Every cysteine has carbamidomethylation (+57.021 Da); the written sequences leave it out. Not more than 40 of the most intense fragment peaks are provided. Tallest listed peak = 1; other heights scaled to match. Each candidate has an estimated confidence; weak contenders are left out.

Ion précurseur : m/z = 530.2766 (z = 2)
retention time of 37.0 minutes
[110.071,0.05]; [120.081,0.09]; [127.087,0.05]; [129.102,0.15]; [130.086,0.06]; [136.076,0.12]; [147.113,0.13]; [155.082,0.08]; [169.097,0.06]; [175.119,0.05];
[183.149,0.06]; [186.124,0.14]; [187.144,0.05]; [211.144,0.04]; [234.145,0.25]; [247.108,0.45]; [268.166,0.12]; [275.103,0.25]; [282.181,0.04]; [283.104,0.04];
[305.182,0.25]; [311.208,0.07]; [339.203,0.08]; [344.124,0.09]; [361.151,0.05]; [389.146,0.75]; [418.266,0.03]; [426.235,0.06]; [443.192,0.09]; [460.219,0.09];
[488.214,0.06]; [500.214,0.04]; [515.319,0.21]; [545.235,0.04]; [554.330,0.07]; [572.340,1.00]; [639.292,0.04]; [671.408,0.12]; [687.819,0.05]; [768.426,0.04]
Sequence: [Gln->pyro-Glu]-QYNVGPLASK (99%)
PTMs: cyclisation to pyroglutamate on the N-terminus
Calculated monoisotopic mass: 1058.5397 Da
Precursor error: -1.0 ppm
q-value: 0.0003
Source protein: Fibronectin (Fn1, P11276)
Residues: 1040-1049
Taxon: Mus musculus
Observed mass: 1058.539 Da
Residues whose order the peaks leave open: Q1-Y2
Interpreted peaks:
127.087 → int(GP-CO)
129.102 → y1-H2O
130.086 → y1-NH3
136.076 → imm. Y
147.113 → y1
155.082 → int(GP)
183.149 → int(PL-CO)
211.144 → int(PL)
234.145 → y2
247.108 → a2
268.166 → int(GPL)
275.103 → b2
282.181 → int(PLA)
305.182 → y3
339.203 → int(GPLA)
361.151 → a3
389.146 → b3
418.266 → y4
460.219 → a4
488.214 → b4
515.319 → y5
545.235 → b5
554.330 → y6-H2O
572.340 → y6
671.408 → y7
768.426 → y8-NH3

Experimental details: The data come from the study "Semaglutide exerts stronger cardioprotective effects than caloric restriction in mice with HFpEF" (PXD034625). The sample was prepared from Mus musculus. The sample: material: blood plasma. The digest was prepared with trypsin. Dissociation method: HCD.